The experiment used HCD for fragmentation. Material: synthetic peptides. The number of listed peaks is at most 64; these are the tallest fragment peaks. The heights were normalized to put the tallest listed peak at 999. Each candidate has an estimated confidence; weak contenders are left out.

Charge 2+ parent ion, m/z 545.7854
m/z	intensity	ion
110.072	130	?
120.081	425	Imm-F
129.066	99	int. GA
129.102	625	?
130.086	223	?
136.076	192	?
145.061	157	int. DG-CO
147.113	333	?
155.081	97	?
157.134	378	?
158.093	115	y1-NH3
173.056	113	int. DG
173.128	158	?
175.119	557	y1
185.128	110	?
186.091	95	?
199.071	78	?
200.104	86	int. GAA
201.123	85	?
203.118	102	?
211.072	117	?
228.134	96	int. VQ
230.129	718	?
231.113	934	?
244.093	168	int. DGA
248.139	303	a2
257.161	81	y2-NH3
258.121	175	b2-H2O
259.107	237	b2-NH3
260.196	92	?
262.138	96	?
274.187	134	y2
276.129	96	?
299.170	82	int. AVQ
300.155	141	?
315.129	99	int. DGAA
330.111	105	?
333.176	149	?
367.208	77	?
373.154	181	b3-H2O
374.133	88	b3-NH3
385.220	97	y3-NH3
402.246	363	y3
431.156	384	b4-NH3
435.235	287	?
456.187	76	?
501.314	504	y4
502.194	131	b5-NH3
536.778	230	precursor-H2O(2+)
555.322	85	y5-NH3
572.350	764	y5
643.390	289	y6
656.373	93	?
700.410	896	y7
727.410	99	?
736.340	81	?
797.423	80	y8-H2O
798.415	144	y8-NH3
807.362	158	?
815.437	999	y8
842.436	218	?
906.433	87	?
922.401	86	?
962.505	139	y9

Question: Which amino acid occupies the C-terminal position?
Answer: Arginine [R].

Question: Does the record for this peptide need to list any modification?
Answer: Negative.

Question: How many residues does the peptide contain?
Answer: The peptide has 10 residues.

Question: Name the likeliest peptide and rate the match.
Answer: QFDGAAVQVR 99%

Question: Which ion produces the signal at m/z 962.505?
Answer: m/z 962.505: y9, the last 9 residues (FDGAAVQVR), charge 1+.

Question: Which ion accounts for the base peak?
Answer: The peak at m/z 815.437 belongs to y8, i.e. the last 8 residues (DGAAVQVR), charge 1+.